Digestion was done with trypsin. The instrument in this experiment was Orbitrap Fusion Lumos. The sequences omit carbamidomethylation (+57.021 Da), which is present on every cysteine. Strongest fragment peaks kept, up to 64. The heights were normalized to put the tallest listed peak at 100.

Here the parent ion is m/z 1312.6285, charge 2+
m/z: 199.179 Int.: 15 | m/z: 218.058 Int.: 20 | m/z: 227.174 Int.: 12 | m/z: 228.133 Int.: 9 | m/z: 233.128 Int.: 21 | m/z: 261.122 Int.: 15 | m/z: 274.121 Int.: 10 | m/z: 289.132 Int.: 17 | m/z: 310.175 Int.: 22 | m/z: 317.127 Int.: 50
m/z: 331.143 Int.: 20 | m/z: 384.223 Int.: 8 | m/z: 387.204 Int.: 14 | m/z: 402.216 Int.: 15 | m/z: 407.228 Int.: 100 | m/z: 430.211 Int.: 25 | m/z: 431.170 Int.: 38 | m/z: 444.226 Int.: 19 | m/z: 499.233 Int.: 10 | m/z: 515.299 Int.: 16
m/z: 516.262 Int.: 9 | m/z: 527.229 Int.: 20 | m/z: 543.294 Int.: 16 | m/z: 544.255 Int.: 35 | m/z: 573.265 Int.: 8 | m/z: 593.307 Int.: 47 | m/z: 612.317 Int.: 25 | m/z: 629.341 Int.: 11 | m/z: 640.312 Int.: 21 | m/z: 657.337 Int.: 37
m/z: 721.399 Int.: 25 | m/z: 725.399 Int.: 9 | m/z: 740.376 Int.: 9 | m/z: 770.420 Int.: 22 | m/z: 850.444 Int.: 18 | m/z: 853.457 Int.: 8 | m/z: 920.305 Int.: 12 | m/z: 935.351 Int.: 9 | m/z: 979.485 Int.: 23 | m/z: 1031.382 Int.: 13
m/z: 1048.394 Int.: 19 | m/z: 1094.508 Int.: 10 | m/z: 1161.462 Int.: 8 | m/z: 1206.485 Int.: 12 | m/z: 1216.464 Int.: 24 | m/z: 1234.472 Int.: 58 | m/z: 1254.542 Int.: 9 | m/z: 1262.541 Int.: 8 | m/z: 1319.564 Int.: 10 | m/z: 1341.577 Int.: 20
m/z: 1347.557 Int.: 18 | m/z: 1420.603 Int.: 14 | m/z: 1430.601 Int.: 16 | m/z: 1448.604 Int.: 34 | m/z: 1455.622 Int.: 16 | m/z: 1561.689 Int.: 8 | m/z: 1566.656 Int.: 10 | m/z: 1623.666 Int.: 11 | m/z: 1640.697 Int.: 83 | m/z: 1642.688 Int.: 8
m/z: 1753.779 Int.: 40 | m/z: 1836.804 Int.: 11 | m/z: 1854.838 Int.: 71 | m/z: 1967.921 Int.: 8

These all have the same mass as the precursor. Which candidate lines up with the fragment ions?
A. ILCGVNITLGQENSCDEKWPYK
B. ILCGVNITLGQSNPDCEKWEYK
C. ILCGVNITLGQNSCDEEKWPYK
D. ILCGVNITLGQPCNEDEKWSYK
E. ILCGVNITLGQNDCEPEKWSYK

Answer C: ILCGVNITLGQNSCDEEKWPYK.

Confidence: high, 99%
Peaks accounted for:
* 407.23 = y3
* 1640.70 = y13
* 1854.84 = y15
* 317.13 = int(CGV)
* 593.31 = y4
* 1753.78 = y14
* 431.17 = int(CGVN)
* 657.34 = b6
* 430.21 = int(LCGV)
* 721.40 = y5
* 979.49 = y7
* 310.18 = y2
* 770.42 = b7
* 233.13 = int(PY-CO)
* 640.31 = b6-NH3
* 1341.58 = y10
* 218.06 = int(CG)
* 331.14 = int(LCG)
* 444.23 = b4
* 850.44 = y6
* 543.29 = b5
* 515.30 = a5
* 1455.62 = y11
* 261.12 = int(PY)
* 199.18 = a2
* 387.20 = b3
* 227.17 = b2
* 1623.67 = y13-NH3
* 1836.80 = y15-H2O
* 629.34 = a6
* 1566.66 = y12-NH3
* 1094.51 = y8
* 274.12 = int(LC)
* 1254.54 = y9
* 228.13 = int(NI)
* 573.27 = int(EEKW)
* 384.22 = int(GVNI)
* 853.46 = b8-H2O
* 1967.92 = y16